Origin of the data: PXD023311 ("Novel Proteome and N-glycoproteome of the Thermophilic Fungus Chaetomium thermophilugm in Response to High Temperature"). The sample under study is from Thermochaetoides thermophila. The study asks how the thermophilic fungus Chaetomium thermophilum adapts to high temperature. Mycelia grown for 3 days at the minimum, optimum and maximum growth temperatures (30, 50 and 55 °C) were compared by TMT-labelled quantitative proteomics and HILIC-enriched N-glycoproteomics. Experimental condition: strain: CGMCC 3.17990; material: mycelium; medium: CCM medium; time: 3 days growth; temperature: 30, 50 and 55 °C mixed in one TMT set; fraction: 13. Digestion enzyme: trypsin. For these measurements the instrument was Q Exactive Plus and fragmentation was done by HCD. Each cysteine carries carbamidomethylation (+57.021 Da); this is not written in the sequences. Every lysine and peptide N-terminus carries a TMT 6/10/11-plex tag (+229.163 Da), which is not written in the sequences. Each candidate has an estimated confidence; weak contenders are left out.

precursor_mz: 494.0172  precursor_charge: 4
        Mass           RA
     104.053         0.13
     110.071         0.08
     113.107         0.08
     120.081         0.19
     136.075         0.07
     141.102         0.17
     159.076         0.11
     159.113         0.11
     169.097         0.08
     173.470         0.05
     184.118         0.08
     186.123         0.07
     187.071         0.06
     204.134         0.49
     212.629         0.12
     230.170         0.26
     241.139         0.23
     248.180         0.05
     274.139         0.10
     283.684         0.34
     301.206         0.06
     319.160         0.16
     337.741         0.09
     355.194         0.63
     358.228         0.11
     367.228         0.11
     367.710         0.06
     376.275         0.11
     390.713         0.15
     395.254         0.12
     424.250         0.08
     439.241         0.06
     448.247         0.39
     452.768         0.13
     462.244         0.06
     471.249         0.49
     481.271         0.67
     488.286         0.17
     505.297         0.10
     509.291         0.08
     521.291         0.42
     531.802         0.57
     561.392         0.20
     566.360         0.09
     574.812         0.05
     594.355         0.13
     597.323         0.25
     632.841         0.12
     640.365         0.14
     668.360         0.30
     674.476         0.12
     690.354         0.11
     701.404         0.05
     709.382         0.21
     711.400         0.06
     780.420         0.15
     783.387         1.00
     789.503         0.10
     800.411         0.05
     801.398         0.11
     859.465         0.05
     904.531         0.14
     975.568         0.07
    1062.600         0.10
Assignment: HGGLDAYFEHLQK - 90%
Modifications: only the fixed ones
Theoretical neutral mass: 1972.0572 Da
Bonds covered: 7 of 12
From protein: Tetratricopeptide repeat domain-containing protein (CTHT_0031070, G0S484)
Location: 88-100
Protein's organism: Chaetomium thermophilum
Observed mass: 1972.040 Da
Peak annotations:
110.071 → immonium H
120.081 → immonium F
136.075 → immonium Y
184.118 → b_1(2+)
212.629 → b_2(2+)
230.170 → intact tag
241.139 → b_3(2+)
355.194 → b_5(2+)
367.228 → b_1
376.275 → y_1
390.713 → b_6(2+)
424.250 → b_2
481.271 → b_3
566.360 → a_4
594.355 → b_4
597.323 → y_7(2+)
632.841 → y_8(2+)
690.354 → y_9(2+)
709.382 → b_5
780.420 → b_6